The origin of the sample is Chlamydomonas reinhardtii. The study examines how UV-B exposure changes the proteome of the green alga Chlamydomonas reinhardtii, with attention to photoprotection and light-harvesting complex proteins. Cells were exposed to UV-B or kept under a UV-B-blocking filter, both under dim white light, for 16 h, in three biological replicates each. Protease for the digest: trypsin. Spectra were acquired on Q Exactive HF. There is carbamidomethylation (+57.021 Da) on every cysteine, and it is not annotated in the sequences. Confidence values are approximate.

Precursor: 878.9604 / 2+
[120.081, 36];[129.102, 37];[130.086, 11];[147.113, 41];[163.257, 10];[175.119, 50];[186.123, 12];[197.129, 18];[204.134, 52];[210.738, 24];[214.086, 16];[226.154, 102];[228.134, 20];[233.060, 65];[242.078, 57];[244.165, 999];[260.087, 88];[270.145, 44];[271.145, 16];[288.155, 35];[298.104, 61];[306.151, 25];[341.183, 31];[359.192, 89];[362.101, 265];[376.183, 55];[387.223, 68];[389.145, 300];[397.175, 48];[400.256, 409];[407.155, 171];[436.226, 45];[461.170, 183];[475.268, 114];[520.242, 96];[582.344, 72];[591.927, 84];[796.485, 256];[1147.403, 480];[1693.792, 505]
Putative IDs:
* [Formyl]-GM[Oxidation]EVVDTGKPLSVPVGK (0.40)
* something unlisted (0.60)
Precursor neutral mass: 1755.906 Da
Fragment annotation:
| m/z | ion |
|---|---|
| 400.26 | y4 |
| 362.10 | b3 |
| 461.17 | b4 |
| 233.06 | b2 |
| 298.10 | b3-CH4SO |
| 204.13 | y2 |
| 397.18 | b4-CH4SO |
| 147.11 | y1 |
| 129.10 | y1-H2O |
| 186.12 | y2-H2O |
| 130.09 | y1-NH3 |